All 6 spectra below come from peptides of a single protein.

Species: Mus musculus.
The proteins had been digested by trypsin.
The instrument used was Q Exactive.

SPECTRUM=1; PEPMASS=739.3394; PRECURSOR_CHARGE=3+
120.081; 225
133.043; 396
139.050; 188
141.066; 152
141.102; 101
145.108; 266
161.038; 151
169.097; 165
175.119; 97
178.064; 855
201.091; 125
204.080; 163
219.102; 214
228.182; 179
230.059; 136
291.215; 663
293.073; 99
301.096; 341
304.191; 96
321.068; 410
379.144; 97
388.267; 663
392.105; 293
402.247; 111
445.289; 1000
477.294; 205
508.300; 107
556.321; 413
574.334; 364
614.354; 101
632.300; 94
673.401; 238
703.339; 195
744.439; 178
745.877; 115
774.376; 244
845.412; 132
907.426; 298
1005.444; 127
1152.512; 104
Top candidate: C[Carbamidomethyl]C[Carbamidomethyl]AADDK[iTRAQ4plex]EAC[Carbamidomethyl]FAVEGPK[iTRAQ4plex] (99%)
What each peak is: 120.081 (imm. F); 133.043 (a1); 145.108 (whole tag); 291.215 (y1); 293.073 (a2); 321.068 (b2); 379.144 (internal AC[Carbamidomethyl]F); 388.267 (y2); 392.105 (b3); 402.247 (internal K[iTRAQ4plex]E); 445.289 (y3); 556.321 (y4-18); 574.334 (y4); 632.300 (internal DDK[iTRAQ4plex]E); 673.401 (y5); 744.439 (y6)

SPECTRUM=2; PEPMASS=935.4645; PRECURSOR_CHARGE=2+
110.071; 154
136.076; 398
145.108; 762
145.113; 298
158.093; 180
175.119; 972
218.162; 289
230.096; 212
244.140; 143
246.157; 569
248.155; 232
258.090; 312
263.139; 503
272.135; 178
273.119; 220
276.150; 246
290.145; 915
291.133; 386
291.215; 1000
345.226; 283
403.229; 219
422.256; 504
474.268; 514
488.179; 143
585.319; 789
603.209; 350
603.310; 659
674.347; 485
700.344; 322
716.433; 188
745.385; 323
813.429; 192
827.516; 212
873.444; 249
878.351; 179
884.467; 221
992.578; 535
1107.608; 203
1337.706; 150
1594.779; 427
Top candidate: [iTRAQ4plex]-MPC[Carbamidomethyl]TEDYLSLILN[Deamidated]R (98%)
What each peak is: 136.076 (imm. Y); 145.108 (whole tag); 158.093 (y1-17); 175.119 (y1); 248.155 (a1); 272.135 (y2-18); 273.119 (y2-17); 276.150 (b1); 290.145 (y2); 403.229 (y3); 488.179 (internal PC[Carbamidomethyl]TE); 603.209 (internal PC[Carbamidomethyl]TED); 716.433 (y6); 878.351 (b6); 992.578 (y8); 1107.608 (y9); 1337.706 (y11); 1594.779 (y13)

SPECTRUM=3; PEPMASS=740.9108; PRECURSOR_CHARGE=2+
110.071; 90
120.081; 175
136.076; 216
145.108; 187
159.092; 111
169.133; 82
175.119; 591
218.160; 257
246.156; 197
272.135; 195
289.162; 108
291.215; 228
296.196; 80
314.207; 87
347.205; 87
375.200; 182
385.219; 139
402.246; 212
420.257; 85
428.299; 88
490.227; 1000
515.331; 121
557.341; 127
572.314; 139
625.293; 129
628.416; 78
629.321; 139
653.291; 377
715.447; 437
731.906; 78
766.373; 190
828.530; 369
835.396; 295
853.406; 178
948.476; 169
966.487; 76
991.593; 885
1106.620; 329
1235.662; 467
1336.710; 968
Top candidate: [iTRAQ4plex]-TEDYLSLILNR (99%)
What each peak is: 136.076 (imm. Y); 145.108 (whole tag); 175.119 (y1); 218.160 (a1); 246.156 (b1); 272.135 (y2-17); 289.162 (y2); 296.196 (internal LSL-18); 314.207 (internal LSL); 347.205 (a2); 375.200 (b2); 385.219 (y3-17); 402.246 (y3); 490.227 (b3); 515.331 (y4); 625.293 (a4); 628.416 (y5); 653.291 (b4); 715.447 (y6); 731.906 (precursor-18(2+)); 766.373 (b5); 828.530 (y7); 835.396 (b6-18); 853.406 (b6); 948.476 (b7-18); 966.487 (b7); 991.593 (y8); 1106.620 (y9); 1235.662 (y10)

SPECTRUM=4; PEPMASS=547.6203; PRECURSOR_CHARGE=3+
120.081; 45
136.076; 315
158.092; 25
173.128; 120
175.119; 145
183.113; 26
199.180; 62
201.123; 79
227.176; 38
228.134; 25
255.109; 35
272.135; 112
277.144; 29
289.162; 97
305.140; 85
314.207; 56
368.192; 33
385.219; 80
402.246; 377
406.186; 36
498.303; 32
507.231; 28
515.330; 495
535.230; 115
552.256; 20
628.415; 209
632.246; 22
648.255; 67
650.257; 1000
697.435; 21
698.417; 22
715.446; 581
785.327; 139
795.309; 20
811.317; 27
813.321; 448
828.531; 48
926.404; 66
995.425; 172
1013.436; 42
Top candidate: [iTRAQ4plex]-C[Carbamidomethyl]TEDYLSLILNR (99%)
What each peak is: 136.076 (imm. Y); 158.092 (y1-17); 173.128 (internal LS-28); 175.119 (y1); 183.113 (internal LS-18); 199.180 (internal LI-28); 201.123 (internal LS); 227.176 (internal LI); 228.134 (internal LN); 272.135 (y2-17); 277.144 (a1); 289.162 (y2); 305.140 (b1); 314.207 (internal LSL); 385.219 (y3-17); 402.246 (y3); 406.186 (b2); 498.303 (y4-17); 507.231 (a3); 515.330 (y4); 535.230 (b3); 628.415 (y5); 632.246 (b4-18); 650.257 (b4); 697.435 (y6-18); 698.417 (y6-17); 715.446 (y6); 785.327 (a5); 795.309 (b5-18); 813.321 (b5); 828.531 (y7); 926.404 (b6); 995.425 (b7-18); 1013.436 (b7)

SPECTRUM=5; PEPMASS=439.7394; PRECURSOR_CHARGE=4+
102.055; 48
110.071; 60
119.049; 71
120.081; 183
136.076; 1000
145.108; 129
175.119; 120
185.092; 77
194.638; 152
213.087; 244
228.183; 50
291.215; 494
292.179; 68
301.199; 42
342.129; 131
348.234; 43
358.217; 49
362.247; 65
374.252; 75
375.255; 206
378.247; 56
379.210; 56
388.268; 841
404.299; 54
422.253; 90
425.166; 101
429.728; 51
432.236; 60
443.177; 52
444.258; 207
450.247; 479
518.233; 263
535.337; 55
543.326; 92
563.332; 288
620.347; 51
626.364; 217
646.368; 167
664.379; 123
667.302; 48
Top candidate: [iTRAQ4plex]-FSALTPDETYVPK[iTRAQ4plex] (99%)
What each peak is: 102.055 (imm. E); 120.081 (imm. F); 136.076 (imm. Y); 145.108 (whole tag); 185.092 (internal PD-28); 194.638 (y2(2+)); 213.087 (internal PD); 291.215 (y1); 292.179 (b1); 342.129 (internal PDE); 379.210 (b2); 388.268 (y2); 422.253 (a3); 432.236 (b3-18); 443.177 (internal TPDE); 450.247 (b3); 535.337 (a4); 563.332 (b4); 646.368 (b5-18); 664.379 (b5)

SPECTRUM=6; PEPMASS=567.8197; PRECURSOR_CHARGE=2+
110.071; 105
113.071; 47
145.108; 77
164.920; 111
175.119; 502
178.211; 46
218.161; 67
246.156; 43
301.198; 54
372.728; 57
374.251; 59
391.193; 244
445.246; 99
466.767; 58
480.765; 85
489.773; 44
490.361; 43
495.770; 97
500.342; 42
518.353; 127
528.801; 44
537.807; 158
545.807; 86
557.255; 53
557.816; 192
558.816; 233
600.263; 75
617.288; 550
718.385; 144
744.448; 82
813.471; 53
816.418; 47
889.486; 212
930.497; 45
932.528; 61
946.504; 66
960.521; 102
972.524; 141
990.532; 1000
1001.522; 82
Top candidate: [iTRAQ4plex]-TK[iTRAQ4plex]PESER (85%)
What each peak is: 145.108 (whole tag); 175.119 (y1); 218.161 (a1); 246.156 (b1); 372.728 (b4(2+)); 391.193 (y3); 445.246 (y6(2+)); 480.765 (b6(2+)); 490.361 (a2); 500.342 (b2-18); 518.353 (b2); 558.816 (precursor-18(2+)); 600.263 (y5-17); 617.288 (y5); 744.448 (b4); 813.471 (b5-18); 889.486 (y6); 932.528 (a6); 960.521 (b6)

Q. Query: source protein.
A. Albumin (ALB, P02769, Bos taurus).

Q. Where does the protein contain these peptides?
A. TKPESER (462-468), MPCTEDYLSLILNR (469-482), CTEDYLSLILNR (471-482), TEDYLSLILNR (472-482), FSALTPDETYVPK (511-523), CCAADDKEACFAVEGPK (581-597).

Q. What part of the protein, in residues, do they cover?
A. Covered residues: 51/607 (8%).